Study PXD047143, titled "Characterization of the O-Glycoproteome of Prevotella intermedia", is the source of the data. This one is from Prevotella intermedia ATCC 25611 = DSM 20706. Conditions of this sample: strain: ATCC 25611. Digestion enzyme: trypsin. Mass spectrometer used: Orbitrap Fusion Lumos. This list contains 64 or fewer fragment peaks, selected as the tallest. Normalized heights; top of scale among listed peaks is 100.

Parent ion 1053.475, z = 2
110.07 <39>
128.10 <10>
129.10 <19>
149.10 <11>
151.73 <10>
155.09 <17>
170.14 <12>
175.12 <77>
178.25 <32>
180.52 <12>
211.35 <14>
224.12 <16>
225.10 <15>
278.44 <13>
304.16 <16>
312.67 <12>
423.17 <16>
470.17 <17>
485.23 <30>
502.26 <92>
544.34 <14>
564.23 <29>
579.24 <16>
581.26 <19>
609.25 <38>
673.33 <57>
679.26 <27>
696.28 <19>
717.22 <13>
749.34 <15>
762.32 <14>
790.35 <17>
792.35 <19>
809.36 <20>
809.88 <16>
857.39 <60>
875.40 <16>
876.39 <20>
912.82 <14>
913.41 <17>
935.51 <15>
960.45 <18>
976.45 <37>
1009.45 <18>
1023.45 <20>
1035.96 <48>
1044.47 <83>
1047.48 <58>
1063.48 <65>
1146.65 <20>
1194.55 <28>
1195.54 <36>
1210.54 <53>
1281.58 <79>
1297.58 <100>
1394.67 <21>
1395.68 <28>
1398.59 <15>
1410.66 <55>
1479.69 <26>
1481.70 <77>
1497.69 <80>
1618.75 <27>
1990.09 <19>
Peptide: WNNGHSLSFSTW(ox)GNPTER
How sure: fairly high, 90%
PTMs: oxidation on W12
Theoretical neutral mass: 2104.9351 Da
Explained intensity: 53%
Backbone bonds with an ion: 11 of 17
Residues whose order the peaks leave open: W1-H5, G13-N14, P15-T16
Peak labels: 110.07 [imm. H] | 175.12 [y1] | 225.10 [int HS] | 304.16 [y2] | 423.17 [int NNGH] | 485.23 [y4-NH3] | 502.26 [y4] | 581.26 [a5] | 609.25 [b5] | 673.33 [y6] | 679.26 [b6-NH3] | 696.28 [b6] | 809.36 [b7] | 857.39 [y7-H2O] | 875.40 [y7] | 976.45 [y8] | 1044.47 [precursor-H2O 2+] | 1063.48 [y9] | 1210.54 [y10] | 1297.58 [y11] | 1410.66 [y12] | 1479.69 [y13-H2O] | 1497.69 [y13]